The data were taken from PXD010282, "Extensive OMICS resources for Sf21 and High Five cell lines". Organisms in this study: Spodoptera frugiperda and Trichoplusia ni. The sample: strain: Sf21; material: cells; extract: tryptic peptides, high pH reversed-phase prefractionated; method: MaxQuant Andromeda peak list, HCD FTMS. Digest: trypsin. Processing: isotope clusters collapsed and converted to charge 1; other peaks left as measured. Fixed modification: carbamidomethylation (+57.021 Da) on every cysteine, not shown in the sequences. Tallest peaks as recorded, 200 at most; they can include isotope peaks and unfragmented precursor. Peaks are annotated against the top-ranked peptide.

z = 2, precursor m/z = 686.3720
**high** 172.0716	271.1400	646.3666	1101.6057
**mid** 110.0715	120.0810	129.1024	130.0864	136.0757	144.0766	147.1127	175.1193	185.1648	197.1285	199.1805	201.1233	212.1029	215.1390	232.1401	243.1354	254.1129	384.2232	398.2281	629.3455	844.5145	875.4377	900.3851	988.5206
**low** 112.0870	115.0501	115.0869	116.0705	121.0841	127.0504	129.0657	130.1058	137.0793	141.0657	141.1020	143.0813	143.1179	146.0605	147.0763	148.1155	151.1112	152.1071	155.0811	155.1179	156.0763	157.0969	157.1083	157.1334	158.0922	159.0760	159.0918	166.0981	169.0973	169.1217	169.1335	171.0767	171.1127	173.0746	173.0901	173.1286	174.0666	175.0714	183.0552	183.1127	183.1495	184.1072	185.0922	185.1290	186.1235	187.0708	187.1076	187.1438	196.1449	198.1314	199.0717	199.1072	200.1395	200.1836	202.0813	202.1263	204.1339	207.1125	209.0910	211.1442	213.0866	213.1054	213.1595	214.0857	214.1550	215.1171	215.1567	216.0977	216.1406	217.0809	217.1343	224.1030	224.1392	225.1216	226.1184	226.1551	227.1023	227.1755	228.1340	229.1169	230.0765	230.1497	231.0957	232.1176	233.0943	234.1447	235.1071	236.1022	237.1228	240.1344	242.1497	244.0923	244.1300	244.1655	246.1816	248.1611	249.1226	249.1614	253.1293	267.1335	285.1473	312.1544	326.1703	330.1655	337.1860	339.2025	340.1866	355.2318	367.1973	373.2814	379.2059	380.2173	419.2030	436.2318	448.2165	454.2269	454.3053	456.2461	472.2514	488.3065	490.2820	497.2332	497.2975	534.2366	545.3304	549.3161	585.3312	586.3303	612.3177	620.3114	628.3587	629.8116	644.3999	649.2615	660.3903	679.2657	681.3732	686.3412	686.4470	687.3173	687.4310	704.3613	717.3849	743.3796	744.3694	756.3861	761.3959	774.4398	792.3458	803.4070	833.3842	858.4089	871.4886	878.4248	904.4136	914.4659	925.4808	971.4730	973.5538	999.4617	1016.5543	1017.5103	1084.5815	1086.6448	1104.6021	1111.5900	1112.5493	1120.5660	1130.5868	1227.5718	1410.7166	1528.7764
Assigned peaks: 112.0870 Imm-R-NH3 | 120.0810 Imm-F | 121.0841 Imm-F 13C | 129.1024 GV-CO internal | 130.1058 GV-CO internal 13C | 143.1179 LG-CO internal | 144.0766 a2 | 157.0969 GV internal | 157.1083 y1-H2O | 158.0922 y1-NH3 | 171.1127 LG internal | 172.0716 b2 | 173.0746 b2 13C | 175.1193 y1 | 183.1495 PL-CO internal | 185.0922 DP-CO internal | 185.1648 VI-CO internal | 199.1805 II-CO internal | 200.1395 IN-CO internal | 200.1836 II-CO internal 13C | 202.0813 ND-CO internal | 211.1442 PL internal | 213.0866 DP internal | 213.1595 VI internal | 227.1755 II internal | 228.1340 IN internal | 230.0765 ND internal | 232.1401 y2 | 253.1293 b3-H2O | 254.1129 b3-NH3 | 271.1400 b3 | 326.1703 DPL internal | 367.1973 b4-NH3 | 379.2059 y3 | 384.2232 b4 | 419.2030 y4-NH3 | 436.2318 y4 | 456.2461 IIND internal | 549.3161 y5 | 629.3455 y12^2+ | 646.3666 y6 | 743.3796 y7-H2O | 744.3694 y7-NH3 | 761.3959 y7 | 858.4089 y8-NH3 | 875.4377 y8 | 988.5206 y9 | 1084.5815 y10-NH3 | 1101.6057 y10
Putative peptide: NGVIINDPLGFGR
Estimated confidence: 99%
Close rivals: n/a
Chemical formula: C61H98N18O18; Precursor mass error: -0.9 ppm; Bond coverage: 12 of 12; Neutral mass: 1370.729 Da